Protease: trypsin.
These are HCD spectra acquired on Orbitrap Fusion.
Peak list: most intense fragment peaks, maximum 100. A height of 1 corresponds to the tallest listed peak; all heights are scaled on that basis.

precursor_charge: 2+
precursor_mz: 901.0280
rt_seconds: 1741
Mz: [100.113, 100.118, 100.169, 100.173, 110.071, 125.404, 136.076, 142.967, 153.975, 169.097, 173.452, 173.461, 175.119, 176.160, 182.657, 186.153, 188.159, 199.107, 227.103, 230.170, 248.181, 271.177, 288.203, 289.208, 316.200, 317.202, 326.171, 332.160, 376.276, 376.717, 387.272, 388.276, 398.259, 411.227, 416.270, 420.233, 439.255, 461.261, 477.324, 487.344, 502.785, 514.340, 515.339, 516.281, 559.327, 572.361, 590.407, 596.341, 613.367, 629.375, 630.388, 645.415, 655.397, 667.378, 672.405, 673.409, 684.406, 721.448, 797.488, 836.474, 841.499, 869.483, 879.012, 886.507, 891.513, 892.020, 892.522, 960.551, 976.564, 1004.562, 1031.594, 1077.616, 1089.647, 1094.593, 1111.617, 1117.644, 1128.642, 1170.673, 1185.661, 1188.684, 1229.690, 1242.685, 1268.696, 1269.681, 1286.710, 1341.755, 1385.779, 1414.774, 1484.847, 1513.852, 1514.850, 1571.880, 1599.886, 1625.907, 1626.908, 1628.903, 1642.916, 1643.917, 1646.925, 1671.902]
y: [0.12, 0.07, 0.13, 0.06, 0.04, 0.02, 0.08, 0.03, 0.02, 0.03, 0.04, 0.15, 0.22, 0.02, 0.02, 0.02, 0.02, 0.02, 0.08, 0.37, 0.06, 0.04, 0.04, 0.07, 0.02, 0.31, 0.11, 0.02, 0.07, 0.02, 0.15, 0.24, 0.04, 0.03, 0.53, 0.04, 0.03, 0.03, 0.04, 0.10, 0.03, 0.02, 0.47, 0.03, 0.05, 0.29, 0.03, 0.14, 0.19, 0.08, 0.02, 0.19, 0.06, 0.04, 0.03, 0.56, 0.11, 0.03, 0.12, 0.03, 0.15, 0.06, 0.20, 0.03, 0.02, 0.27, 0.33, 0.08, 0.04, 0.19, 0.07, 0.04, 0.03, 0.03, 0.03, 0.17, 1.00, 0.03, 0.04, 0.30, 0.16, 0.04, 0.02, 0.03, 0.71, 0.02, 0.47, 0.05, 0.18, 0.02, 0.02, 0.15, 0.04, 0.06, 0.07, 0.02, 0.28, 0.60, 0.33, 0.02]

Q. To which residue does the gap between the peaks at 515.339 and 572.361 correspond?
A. Delta = 57.022; match: glycine (G) (residue mass 57.021).

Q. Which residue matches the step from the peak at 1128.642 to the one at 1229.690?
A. gap=101.048; residue=threonine (T); residue mass=101.048

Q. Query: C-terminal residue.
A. R, arginine.

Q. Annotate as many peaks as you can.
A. 175.119: y1; 288.203: y2; 387.272: y3; 613.367: y5; 684.406: y6; 797.488: y7; 960.551: y8; 1031.594: y9; 1128.642: y10; 1229.690: y11; 1286.710: y12; 1385.779: y13; 1484.847: y14; 317.202: b1; 416.270: b2; 515.339: b3; 572.361: b4; 673.409: b5; 841.499: b7; 1004.562: b8; 1117.644: b9; 1188.684: b10; 1414.774: b12; 1513.852: b13; 271.177: y2-17; 596.341: y5-17; 667.378: y6-17; 1111.617: y10-17; 1268.696: y12-18; 1269.681: y12-17; 398.259: b2-18; 655.397: b5-18; 1170.673: b10-18; 289.208: a1; 388.276: a2; 487.344: a3; 645.415: a5; 976.564: a8; 1089.647: a9; 892.020: prec-18^2+; 169.097: int. PA; 199.107: int. TP; 227.103: int. PE; 326.171: int. PEV; 332.160: int. PAY; 411.227: int. LAPE; 439.255: int. PEVL; 516.281: int. PAYLA; 136.076: immonium Y; 230.170: cleaved tag; 892.522: prec-18^2+ iso1; 1514.850: b13 iso1

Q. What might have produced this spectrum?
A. {"[TMT6plex]-SVVGTPAYLAPEVLR": "near certain, 99%"}

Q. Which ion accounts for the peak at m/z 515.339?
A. The ion observed at m/z 515.339 is b3. It represents the first 3 residues (SVV), charge 1+.

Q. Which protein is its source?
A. Serine/threonine-protein kinase D1 (PRKD1, Q15139), residues 742 to 756; the same sequence is also encoded elsewhere (other genes: 1).

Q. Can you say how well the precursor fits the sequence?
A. Against the calculated m/z of 901.0247, the error is +3.7 ppm.

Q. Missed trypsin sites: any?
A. The peptide contains none.